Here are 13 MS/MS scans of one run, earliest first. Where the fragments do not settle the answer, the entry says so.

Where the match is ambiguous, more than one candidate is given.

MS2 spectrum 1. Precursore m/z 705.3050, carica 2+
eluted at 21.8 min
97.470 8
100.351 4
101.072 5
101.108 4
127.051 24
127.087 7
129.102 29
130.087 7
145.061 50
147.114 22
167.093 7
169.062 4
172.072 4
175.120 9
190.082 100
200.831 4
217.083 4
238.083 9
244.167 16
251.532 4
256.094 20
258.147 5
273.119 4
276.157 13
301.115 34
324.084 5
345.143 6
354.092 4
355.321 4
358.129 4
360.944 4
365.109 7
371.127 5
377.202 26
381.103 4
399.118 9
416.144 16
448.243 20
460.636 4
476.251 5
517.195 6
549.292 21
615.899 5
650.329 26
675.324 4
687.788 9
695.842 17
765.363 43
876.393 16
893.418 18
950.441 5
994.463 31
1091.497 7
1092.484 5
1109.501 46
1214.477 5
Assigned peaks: 147.114 [y1+], 276.157 [y2+], 377.202 [y3+], 448.243 [y4+], 549.292 [y5+], 650.329 [y6+], 765.363 [y7+], 893.418 [y8+], 994.463 [y9+], 1109.501 [y10+], 301.115 [b3+], 416.144 [b4+], 517.195 [b5+], 129.102 [y1-H2O+], 130.087 [y1-NH3+], 258.147 [y2-H2O+], 876.393 [y8-NH3+], 1091.497 [y10-H2O+], 1092.484 [y10-NH3+], 399.118 [b4-NH3+], 145.061 [a2+], 273.119 [a3+], 217.083 [internal-DT], 345.143 [internal-QDT], 101.072 [Q immonium], 101.108 [K immonium]
Interpretation: GDQDTQDTTATEK 0.99
Mods: none; Calculated monoisotopic mass: 1408.5954 Da; Protein: Neurocan core protein (Ncan, P55066)

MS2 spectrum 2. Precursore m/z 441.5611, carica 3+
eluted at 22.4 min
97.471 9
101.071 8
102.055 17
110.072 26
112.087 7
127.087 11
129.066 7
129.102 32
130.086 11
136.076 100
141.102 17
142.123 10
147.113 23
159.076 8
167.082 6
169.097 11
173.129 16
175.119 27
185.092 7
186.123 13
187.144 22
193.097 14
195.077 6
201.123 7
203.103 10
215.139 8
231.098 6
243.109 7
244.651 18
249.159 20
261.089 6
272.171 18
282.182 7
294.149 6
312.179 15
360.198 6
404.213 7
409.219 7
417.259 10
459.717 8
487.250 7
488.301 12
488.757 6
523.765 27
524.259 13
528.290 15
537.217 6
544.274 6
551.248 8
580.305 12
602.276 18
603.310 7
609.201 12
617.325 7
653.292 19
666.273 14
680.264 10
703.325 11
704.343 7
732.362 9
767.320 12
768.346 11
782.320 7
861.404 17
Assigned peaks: 147.113 [y1+], 417.259 [y3+], 488.301 [y4+], 244.651 [y4++], 732.362 [y6+], 861.404 [y7+], 523.765 [y8++], 580.305 [y9++], 129.102 [y1-H2O+], 130.086 [y1-NH3+], 703.325 [b5-NH3+], 249.159 [a2+], 102.055 [E immonium], 112.087 [R-NH3 immonium], 136.076 [Y immonium]
Interpretation: YLK[Carbamidomethyl]EEDANRK 0.70; alternatively something unlisted 0.30

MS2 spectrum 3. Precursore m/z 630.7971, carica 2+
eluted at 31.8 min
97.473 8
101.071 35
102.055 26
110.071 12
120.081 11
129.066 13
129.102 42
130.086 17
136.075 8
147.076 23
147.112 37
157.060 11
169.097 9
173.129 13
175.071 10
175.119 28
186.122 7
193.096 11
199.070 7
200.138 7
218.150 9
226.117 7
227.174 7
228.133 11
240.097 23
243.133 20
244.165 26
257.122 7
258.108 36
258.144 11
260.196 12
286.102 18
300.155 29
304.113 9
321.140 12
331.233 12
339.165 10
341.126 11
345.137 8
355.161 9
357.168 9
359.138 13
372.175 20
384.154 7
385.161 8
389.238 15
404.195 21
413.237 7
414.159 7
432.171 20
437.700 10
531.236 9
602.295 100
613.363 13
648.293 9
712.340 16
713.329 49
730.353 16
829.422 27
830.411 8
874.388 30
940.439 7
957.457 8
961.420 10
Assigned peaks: 147.112 [y1+], 244.165 [y2+], 404.195 [y3+], 602.295 [y5+], 730.353 [y6+], 829.422 [y7+], 175.071 [b2+], 304.113 [b3+], 432.171 [b4+], 531.236 [b5+], 129.102 [y1-H2O+], 130.086 [y1-NH3+], 712.340 [y6-H2O+], 713.329 [y6-NH3+], 357.168 [y6-NH3++], 157.060 [b2-H2O+], 286.102 [b3-H2O+], 414.159 [b4-H2O+], 147.076 [a2+], 200.138 [internal-QV-CO], 226.117 [internal-QP], 228.133 [internal-QV], 240.097 [internal-EQ-H2O], 258.108 [internal-EQ], 341.126 [internal-PTC[Carbamidomethyl]-H2O], 345.137 [internal-SEQ], 359.138 [internal-PTC[Carbamidomethyl]], 101.071 [Q immonium], 102.055 [E immonium]
Interpretation: SSEQVQPTC[Carbamidomethyl]PK 0.99
Mods: carbamidomethylation on C9; Calculated monoisotopic mass: 1259.5816 Da; Protein: Tetraspanin-2 (Tspan2, Q922J6)

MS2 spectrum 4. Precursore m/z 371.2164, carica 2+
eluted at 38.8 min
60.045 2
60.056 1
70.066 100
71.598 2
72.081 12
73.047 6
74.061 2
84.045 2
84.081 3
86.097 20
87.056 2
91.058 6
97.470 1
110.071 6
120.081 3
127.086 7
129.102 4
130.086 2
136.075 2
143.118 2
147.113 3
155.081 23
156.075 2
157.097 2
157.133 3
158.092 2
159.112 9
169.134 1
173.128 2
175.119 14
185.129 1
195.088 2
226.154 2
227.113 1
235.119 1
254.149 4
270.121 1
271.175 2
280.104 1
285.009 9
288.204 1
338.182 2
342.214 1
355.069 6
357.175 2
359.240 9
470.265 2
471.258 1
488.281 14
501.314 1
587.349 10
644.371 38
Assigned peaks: 175.119 [y1+], 288.204 [y2+], 359.240 [y3+], 488.281 [y4+], 587.349 [y5+], 644.371 [y6+], 155.081 [b2+], 254.149 [b3+], 158.092 [y1-NH3+], 271.175 [y2-NH3+], 342.214 [y3-NH3+], 471.258 [y4-NH3+], 127.086 [a2+], 226.154 [a3+], 129.102 [internal-GV-CO], 157.097 [internal-GV], 157.133 [internal-AI-CO], 185.129 [internal-AI], 357.175 [internal-GVEA], 70.066 [P immonium], 72.081 [V immonium], 84.045 [E-H2O immonium], 86.097 [L/I immonium]
Interpretation: PGVEAIR 0.99
Mods: none; Calculated monoisotopic mass: 740.4181 Da; Protein: NADH-ubiquinone oxidoreductase 75 kDa subunit, mitochondrial (Ndufs1, Q91VD9)

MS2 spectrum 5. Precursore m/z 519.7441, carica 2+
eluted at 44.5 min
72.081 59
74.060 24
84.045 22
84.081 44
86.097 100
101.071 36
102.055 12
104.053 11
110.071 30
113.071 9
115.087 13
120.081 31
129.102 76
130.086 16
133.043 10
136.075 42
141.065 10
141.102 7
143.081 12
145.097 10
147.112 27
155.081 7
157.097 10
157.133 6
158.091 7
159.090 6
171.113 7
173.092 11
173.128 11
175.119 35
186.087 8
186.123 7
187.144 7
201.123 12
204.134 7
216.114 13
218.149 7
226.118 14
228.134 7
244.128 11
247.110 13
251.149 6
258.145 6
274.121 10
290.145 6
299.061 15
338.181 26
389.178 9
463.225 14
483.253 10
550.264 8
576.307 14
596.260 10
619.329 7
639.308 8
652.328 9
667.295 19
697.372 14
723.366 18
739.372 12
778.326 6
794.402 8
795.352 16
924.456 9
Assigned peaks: 175.119 [y1+], 596.260 [y4+], 667.295 [y5+], 795.352 [y6+], 244.128 [b3+], 158.091 [y1-NH3+], 778.326 [y6-NH3+], 226.118 [b3-H2O+], 72.081 [V immonium], 84.045 [Q-NH3 immonium], 101.071 [Q immonium], 120.081 [F immonium], 133.043 [C(cam) immonium]
Interpretation: SGVQAC[Carbamidomethyl]FNR 0.80; alternatively something unlisted 0.20

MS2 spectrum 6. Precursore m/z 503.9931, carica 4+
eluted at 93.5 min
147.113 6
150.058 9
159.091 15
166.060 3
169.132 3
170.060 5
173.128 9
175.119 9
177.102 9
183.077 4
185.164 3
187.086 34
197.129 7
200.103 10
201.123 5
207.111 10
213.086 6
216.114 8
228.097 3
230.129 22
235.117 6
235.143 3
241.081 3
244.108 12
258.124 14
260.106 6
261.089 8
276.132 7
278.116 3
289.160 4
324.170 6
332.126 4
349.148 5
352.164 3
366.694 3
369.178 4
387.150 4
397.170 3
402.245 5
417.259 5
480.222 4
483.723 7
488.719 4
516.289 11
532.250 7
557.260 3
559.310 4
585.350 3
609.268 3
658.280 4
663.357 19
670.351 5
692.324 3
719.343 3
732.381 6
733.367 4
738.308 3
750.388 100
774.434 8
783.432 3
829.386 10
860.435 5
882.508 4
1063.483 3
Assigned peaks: 147.113 [y1+], 692.324 [y5+], 829.386 [y6+], 483.723 [y7++], 1063.483 [y8+], 532.250 [y8++], 352.164 [b2+], 480.222 [b3+], 609.268 [b4+], 738.308 [b5+], 177.102 [a1+], 324.170 [a2+], 159.091 [W immonium]
Interpretation: [Carbamidomethyl]-FFQEEVIPHHTEWEK 0.75; alternatively something unlisted 0.25

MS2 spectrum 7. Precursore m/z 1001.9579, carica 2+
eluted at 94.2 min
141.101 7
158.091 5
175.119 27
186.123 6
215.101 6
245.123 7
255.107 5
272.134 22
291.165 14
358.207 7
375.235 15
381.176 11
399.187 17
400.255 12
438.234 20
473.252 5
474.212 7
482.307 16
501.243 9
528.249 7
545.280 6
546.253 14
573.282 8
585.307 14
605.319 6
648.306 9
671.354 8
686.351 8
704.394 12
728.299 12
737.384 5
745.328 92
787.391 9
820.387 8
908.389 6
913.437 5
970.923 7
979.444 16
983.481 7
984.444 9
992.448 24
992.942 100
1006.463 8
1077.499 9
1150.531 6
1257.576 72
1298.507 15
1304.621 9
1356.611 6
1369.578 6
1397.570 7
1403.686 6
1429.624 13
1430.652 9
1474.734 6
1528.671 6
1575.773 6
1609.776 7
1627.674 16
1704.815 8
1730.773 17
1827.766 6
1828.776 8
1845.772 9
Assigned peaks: 175.119 [y1+], 375.235 [y3+], 605.319 [y5+], 704.394 [y6+], 1257.576 [y10+], 1429.624 [y12+], 1528.671 [y13+], 1730.773 [y15+], 1845.772 [y16+], 272.134 [b2+], 474.212 [b4+], 573.282 [b5+], 745.328 [b7+], 908.389 [b8+], 1298.507 [b11+], 1397.570 [b12+], 1627.674 [b14+], 1827.766 [b16+], 158.091 [y1-NH3+], 245.123 [y2-NH3+], 358.207 [y3-NH3+], 1077.499 [y9-NH3+], 1828.776 [y16-NH3+], 255.107 [b2-NH3+], 728.299 [b7-NH3+], 1369.578 [a12+], 992.448 [precursor-H2O++], 992.942 [precursor-NH3++]
Interpretation: RDAMVGN[Deamidated]YTC[Carbamidomethyl]EVTELSR at M+1 0.90
Mods: deamidation on N7 and carbamidomethylation on C10; Calculated monoisotopic mass: 2000.8932 Da; Protein: Leukocyte surface antigen CD47 (Cd47, Q61735)

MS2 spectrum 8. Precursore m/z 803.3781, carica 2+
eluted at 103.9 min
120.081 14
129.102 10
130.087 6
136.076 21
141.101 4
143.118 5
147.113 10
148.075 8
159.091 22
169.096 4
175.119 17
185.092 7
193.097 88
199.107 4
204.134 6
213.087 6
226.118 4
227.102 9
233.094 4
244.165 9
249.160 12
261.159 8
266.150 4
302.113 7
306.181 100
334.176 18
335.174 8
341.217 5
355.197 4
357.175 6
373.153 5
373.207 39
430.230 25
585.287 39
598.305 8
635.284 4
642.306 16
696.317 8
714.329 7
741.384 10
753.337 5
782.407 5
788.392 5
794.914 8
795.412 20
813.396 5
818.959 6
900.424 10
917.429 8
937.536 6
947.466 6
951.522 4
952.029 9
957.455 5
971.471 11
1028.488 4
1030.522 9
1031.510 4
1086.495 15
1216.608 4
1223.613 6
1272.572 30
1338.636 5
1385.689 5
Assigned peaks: 147.113 [y1+], 373.207 [y3+], 585.287 [y5+], 714.329 [y6+], 813.396 [y7+], 900.424 [y8+], 971.471 [y9+], 1086.495 [y10+], 1272.572 [y11+], 334.176 [b2+], 635.284 [b4+], 129.102 [y1-H2O+], 130.087 [y1-NH3+], 355.197 [y3-H2O+], 696.317 [y6-H2O+], 193.097 [a1+], 306.181 [a2+], 185.092 [internal-PD-CO], 199.107 [internal-EP-CO], 213.087 [internal-PD], 227.102 [internal-EP], 302.113 [internal-WD], 136.076 [Y immonium], 159.091 [W immonium]
Interpretation: [Carbamidomethyl]-YLWDASVEPDPEK 0.70; alternatively something unlisted 0.30

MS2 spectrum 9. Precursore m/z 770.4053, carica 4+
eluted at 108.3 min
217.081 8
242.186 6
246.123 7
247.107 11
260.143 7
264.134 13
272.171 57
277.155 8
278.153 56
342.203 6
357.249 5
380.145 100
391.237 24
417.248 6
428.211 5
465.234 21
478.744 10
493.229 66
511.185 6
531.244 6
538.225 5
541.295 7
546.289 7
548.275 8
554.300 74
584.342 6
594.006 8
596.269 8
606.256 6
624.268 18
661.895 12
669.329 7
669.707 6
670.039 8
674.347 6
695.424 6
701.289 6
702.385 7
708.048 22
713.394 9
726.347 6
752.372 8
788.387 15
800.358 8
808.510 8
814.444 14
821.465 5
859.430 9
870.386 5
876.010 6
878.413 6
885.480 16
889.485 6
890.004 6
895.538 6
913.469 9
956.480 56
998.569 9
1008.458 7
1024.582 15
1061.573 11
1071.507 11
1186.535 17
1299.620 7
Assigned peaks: 417.248 [y3+], 546.289 [y4+], 674.347 [y5+], 788.387 [y6+], 859.430 [y7+], 956.480 [y8+], 478.744 [y8++], 1071.507 [y9+], 1186.535 [y10+], 1299.620 [y11+], 878.413 [y15++], 695.424 [b6+], 808.510 [b7+], 895.538 [b8+], 1024.582 [b9+], 670.039 [b17+++]
Interpretation: LNRPLTLSEK[Carboxymethyl]IVYGHLDDPANQEIER 0.70; alternatively something unlisted 0.30

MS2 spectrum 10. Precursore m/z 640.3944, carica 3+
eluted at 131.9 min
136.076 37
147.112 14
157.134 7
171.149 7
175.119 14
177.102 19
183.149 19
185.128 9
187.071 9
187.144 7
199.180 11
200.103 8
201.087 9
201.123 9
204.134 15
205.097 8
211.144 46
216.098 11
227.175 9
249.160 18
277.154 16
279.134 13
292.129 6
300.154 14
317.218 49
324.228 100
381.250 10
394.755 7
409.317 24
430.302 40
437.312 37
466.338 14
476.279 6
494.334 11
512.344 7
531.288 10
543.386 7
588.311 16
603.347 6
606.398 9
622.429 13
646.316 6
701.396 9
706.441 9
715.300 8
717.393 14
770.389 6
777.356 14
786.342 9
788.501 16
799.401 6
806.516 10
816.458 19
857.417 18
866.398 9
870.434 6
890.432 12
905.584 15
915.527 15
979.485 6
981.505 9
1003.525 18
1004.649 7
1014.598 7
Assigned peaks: 147.112 [y1+], 603.347 [y5+], 717.393 [y6+], 816.458 [y7+], 915.527 [y8+], 1014.598 [y9+], 606.398 [b5+], 806.516 [b7+], 905.584 [b8+], 1004.649 [b9+], 788.501 [b7-H2O+], 394.755 [b7-H2O++]
Interpretation: K[Carbamidomethyl]PIPLLSVVVVNSQLQK 0.40; alternatively [Carbamidomethyl]-KPIPLLSVVVVNSQLQK 0.25; alternatively something unlisted 0.35

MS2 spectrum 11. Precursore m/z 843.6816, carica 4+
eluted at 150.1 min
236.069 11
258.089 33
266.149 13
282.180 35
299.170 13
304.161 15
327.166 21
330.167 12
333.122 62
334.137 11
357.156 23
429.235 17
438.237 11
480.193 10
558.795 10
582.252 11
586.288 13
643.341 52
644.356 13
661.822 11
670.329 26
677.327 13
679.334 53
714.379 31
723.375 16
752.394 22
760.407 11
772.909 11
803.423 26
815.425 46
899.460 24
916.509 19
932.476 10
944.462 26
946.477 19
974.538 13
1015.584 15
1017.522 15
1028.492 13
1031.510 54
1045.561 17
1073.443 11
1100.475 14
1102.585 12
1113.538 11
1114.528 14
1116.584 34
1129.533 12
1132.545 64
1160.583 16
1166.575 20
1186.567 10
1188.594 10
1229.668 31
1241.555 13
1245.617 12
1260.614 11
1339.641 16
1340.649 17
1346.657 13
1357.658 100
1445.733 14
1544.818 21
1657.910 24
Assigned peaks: 304.161 [y2+], 643.341 [y5+], 714.379 [y6+], 815.425 [y7+], 944.462 [y8+], 1031.510 [y9+], 1132.545 [y10+], 1260.614 [y11+], 1357.658 [y12+], 679.334 [y12++], 429.235 [b4+], 1445.733 [b13+], 723.375 [b13++], 1544.818 [b14+], 772.909 [b14++], 1657.910 [b15+], 1114.528 [y10-H2O+], 1339.641 [y12-H2O+], 670.329 [y12-H2O++], 282.180 [b3-H2O+], 258.089 [internal-PC[Carbamidomethyl]], 327.166 [internal-PQT], 330.167 [internal-TVE], 357.156 [internal-PC[Carbamidomethyl]V], 1340.649 [y12-H2O+ isotope]
Interpretation: VTVEPSPELHVWAVLPC[Carbamidomethyl]VPQTSETAPLEER at M+1 0.90
Mods: carbamidomethylation on C17; Calculated monoisotopic mass: 3369.6915 Da; Protein: Iron-sulfur cluster assembly factor IBA57, mitochondrial (Iba57, Q8CAK1)

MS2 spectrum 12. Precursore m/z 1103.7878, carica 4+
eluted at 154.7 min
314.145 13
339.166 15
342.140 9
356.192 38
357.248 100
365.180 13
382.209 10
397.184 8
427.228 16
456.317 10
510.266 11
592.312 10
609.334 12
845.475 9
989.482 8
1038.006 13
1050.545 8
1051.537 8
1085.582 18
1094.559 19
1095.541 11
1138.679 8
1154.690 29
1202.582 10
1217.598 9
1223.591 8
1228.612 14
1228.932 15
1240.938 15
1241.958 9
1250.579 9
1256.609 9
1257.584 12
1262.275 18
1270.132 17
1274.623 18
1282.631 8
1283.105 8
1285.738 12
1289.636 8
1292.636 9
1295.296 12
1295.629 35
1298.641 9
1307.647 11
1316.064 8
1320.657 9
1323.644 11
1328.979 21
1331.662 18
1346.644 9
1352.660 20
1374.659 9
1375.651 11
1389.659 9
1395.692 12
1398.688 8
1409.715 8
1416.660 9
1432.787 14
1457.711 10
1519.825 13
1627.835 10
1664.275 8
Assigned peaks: 357.248 [y3+], 456.317 [y4+], 845.475 [y7+], 1154.690 [y10+], 1285.738 [y11+], 1432.787 [y12+], 1519.825 [y13+], 1038.006 [y18++], 1094.559 [y19++], 1202.582 [y21++], 1346.644 [y23++], 1262.275 [y33+++], 1295.296 [y34+++], 1328.979 [y35+++], 1352.660 [y36+++], 356.192 [b3+], 427.228 [b4+], 1085.582 [b10+], 339.166 [b3-NH3+], 510.266 [b5-H2O+], 609.334 [b6-H2O+], 314.145 [internal-NQA], 1295.629 [y34+++ isotope]
Interpretation: LNQATVTSNRPGLFYGQC[Carbamidomethyl]SEIC[Carbamidomethyl]GSNHSFMPIVLEM[Oxidation]VPLK at M+1 0.55; alternatively LNQATVTSNRPGLFYGQ[Deamidated]C[Carbamidomethyl]SEIC[Carbamidomethyl]GSNHSFMPIVLEM[Oxidation]VPLK 0.15; alternatively LNQATVTSN[Deamidated]RPGLFYGQC[Carbamidomethyl]SEIC[Carbamidomethyl]GSNHSFMPIVLEM[Oxidation]VPLK 0.10; alternatively something unlisted 0.20

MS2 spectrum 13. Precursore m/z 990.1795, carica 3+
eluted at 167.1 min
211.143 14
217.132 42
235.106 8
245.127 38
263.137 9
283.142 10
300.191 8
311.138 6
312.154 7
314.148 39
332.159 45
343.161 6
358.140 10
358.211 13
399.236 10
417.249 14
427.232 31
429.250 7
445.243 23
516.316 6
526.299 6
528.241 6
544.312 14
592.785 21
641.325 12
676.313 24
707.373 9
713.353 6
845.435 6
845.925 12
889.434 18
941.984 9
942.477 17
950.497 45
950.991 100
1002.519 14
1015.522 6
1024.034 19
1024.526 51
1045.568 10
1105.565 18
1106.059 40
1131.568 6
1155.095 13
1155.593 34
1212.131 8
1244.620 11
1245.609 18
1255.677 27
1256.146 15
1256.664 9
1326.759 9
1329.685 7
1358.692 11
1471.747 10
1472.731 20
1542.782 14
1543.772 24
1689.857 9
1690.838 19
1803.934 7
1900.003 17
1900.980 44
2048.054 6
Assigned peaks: 676.313 [y6+], 889.434 [y8+], 1002.519 [y9+], 1131.568 [y10+], 1245.609 [y11+], 1358.692 [y12+], 1472.731 [y13+], 1543.772 [y14+], 1690.838 [y15+], 845.925 [y15++], 1803.934 [y16+], 1900.980 [y17+], 950.991 [y17++], 2048.054 [y18+], 1024.526 [y18++], 1106.059 [y19++], 1155.593 [y20++], 1212.131 [y21++], 312.154 [b3+], 941.984 [y17-H2O++], 942.477 [y17-NH3++], 1015.522 [y18-H2O++], 528.241 [b5-H2O+], 641.325 [b6-H2O+], 211.143 [internal-PL], 217.132 [internal-PF-CO], 235.106 [internal-FS], 245.127 [internal-PF], 263.137 [internal-VY], 283.142 [internal-YF-CO], 300.191 [internal-SIV], 311.138 [internal-YF], 314.148 [internal-PFS-H2O], 332.159 [internal-PFS], 358.211 [internal-FPL], 429.250 [internal-PLFA], 445.243 [internal-PFSI], 544.312 [internal-PFSIV], 707.373 [internal-PFSIVY]
Interpretation: DVPFSIVYFPLFANLNQ[Deamidated]LGRPSSEEK 0.85; alternatively DVPFSIVYFPLFANLN[Deamidated]QLGRPSSEEK 0.10
Mods: deamidation on Q17; Calculated monoisotopic mass: 2967.5018 Da; Protein: Mitochondrial glutamate carrier 1 (Slc25a22, Q9D6M3)

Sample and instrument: Species: Mus musculus. Experimental condition: genotype: wild type. The peptides result from digestion with trypsin. Instrument and fragmentation method: Q Exactive Plus, HCD.